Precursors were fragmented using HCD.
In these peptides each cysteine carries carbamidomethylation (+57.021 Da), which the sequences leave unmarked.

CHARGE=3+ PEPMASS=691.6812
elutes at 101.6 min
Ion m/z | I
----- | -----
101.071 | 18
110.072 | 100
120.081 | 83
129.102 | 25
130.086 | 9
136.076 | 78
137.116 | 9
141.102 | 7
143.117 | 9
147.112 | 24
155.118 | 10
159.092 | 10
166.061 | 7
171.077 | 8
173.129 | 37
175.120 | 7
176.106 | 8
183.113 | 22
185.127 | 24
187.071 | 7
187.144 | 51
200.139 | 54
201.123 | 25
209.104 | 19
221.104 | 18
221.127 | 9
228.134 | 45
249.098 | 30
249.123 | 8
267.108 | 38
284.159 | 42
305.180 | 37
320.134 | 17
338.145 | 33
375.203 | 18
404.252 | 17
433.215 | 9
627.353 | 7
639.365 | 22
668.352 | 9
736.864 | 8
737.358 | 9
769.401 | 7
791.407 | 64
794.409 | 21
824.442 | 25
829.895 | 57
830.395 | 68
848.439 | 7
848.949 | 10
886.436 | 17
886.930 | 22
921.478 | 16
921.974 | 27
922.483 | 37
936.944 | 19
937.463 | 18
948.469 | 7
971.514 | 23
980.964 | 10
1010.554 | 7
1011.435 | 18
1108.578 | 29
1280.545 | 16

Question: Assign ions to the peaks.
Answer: 147.11: y(1)+, 305.18: y(3)+, 404.25: y(4)+, 284.16: y(5)++, 668.35: y(6)+, 824.44: y(8)+, 971.51: y(9)+, 1108.58: y(10)+, 736.86: y(13)++, 829.90: y(15)++, 886.44: y(16)++, 936.94: y(17)++, 201.12: b(2)+, 129.10: y(1)-H2O+, 130.09: y(1)-NH3+, 183.11: b(2)-H2O+, 173.13: a(2)+, 187.07: int(GE), 110.07: immonium H, 120.08: immonium F, 136.08: immonium Y, 830.40: y(15)++ isotope

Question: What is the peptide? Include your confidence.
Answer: LSTIGESNYHFGVTYVGTK - secure, 99%

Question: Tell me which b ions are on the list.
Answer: b2.